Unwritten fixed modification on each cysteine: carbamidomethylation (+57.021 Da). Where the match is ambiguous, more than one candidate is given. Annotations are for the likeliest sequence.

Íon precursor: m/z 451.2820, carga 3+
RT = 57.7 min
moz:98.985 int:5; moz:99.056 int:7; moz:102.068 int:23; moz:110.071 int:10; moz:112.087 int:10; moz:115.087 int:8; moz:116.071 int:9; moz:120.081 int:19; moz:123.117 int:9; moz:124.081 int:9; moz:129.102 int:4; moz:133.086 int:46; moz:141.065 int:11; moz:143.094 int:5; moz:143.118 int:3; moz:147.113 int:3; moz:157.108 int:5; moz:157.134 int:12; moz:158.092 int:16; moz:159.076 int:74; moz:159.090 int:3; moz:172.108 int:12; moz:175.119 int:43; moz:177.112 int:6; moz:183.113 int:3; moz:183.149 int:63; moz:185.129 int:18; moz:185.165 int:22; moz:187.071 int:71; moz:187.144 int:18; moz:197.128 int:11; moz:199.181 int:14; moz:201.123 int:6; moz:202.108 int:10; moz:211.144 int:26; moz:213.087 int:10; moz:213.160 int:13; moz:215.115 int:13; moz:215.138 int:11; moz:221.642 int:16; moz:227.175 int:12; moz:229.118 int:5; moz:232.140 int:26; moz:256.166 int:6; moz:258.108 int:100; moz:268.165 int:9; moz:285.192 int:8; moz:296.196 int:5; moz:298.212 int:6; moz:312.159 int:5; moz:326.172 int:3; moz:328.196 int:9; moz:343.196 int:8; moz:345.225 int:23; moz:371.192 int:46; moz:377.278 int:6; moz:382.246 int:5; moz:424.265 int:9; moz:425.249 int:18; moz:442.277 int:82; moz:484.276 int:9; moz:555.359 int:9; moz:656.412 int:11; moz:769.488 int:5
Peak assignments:
175.12 y1
232.14 y2
345.23 y3
442.28 y4
221.64 y4²⁺
555.36 y5
656.41 y6
769.49 y7
187.07 b2
258.11 b3
371.19 b4
484.28 b5
157.11 y1-H2O
158.09 y1-NH3
215.12 y2-NH3
328.20 y3-NH3
424.27 y4-H2O
425.25 y4-NH3
159.08 a2
343.20 a4
157.13 int(AL-CO)
183.15 int(LP-CO)
185.13 int(AL)
185.17 int(IV-CO)
187.14 int(IT-CO)
197.13 int(IT-H2O)
199.18 int(LI-CO)
211.14 int(LP)
213.16 int(IV)
215.14 int(IT)
227.18 int(LI)
256.17 int(AAL)
268.17 int(PIG)
298.21 int(ALI)
112.09 Imm-R-NH3
Top hit: DAALIVITLPIGR - 0.99
Modified residues: none
Elemental formula: C62H110N16O17
Monoisotopic mass: 1350.8235 Da
Error: +0.5 ppm
Organism: Homo sapiens
Measured neutral mass: 1350.824 Da
Residues the ladder does not order: D1-A2

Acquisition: The biological material was derived from Homo sapiens. Recorded for this sample: material: urinary exosomes. Protease used: trypsin. Fragmentation mode: HCD.